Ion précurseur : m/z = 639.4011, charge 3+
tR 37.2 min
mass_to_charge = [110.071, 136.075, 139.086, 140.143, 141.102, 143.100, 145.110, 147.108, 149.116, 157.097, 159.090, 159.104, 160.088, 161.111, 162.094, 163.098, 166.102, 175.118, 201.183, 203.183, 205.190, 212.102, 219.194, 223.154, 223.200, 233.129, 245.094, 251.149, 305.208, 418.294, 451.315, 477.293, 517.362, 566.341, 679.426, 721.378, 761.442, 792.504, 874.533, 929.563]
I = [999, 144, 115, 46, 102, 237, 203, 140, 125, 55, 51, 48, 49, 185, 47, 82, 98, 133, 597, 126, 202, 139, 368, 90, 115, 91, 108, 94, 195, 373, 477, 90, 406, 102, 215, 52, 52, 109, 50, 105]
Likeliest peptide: [iTRAQ8plex]-LVPM[Oxidation]IIHLLDK[iTRAQ8plex] (high, 99%)
Calculated monoisotopic mass: 1915.1790 Da | Mass error: +1.3 ppm | Intensity explained: 48% | Bond coverage: 9 of 10 | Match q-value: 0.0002 | Order taken from the database: P3-M4
Ion assignments: immonium H at 110.071; int(IH-CO) at 223.154; int(PM[Oxidation]) at 245.094; int(IH) at 251.149; cleaved tag at 305.208; b1 at 418.294; y1 at 451.315; b2 at 517.362; y2 at 566.341; y3 at 679.426; b4 at 761.442; y4 at 792.504; b5 at 874.533; y5 at 929.563

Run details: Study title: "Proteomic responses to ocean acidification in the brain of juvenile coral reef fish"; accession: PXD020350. The specimen is from Acanthochromis polyacanthus. Experimental condition: material: whole brain; time: juvenile, 5 weeks old; extract: protein, tryptic peptides, SCX fractionated; mixed channels: control and elevated CO2 (short-term, long-term, inter-generational) for sensitive and tolerant parental phenotypes. Peptides were produced with trypsin as the protease. The instrument in this experiment was Q Exactive HF.